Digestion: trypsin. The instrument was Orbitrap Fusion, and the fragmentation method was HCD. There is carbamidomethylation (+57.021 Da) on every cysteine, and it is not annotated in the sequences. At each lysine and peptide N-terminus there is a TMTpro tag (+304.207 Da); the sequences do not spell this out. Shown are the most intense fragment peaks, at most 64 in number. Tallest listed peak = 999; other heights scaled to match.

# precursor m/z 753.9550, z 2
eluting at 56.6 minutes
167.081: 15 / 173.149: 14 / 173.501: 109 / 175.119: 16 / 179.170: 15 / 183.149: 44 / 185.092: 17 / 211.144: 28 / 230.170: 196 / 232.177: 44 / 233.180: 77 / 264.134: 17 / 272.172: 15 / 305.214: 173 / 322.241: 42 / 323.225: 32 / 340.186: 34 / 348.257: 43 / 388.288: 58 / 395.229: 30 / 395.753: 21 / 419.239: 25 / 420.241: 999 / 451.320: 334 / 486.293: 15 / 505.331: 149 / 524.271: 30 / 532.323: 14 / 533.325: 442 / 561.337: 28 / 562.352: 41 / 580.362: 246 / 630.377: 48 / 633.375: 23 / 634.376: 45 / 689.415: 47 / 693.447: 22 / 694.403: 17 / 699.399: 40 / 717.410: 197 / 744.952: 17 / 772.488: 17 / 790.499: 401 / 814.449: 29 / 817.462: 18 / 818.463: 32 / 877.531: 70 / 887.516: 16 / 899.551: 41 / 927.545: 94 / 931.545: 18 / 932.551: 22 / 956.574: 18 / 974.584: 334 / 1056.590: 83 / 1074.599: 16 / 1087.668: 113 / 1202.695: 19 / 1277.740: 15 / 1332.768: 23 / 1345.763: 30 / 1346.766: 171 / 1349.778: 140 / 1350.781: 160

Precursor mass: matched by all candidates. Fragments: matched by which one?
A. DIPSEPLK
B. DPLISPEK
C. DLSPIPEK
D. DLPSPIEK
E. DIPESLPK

DLPSPIEK, labeled D.

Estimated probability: 99%
Matched peaks: int. PS-H2O at 167.08; int. LP-CO at 183.15; int. PS at 185.09; int. LP at 211.14; cleaved tag at 305.21; int. PIE at 340.19; int. LPSP at 395.23; y4++ at 395.75; b1 at 420.24; y1 at 451.32; a2 at 505.33; int. PSPIE at 524.27; b2 at 533.33; y2-H2O at 562.35; y2 at 580.36; b3 at 630.38; a4 at 689.42; y3 at 693.45; b4-H2O at 699.40; b4 at 717.41; p-H2O++ at 744.95; y4-H2O at 772.49; y4 at 790.50; y5 at 877.53; a6 at 899.55; b6 at 927.55; y6-H2O at 956.57; y6 at 974.58; b7 at 1056.59; y7 at 1087.67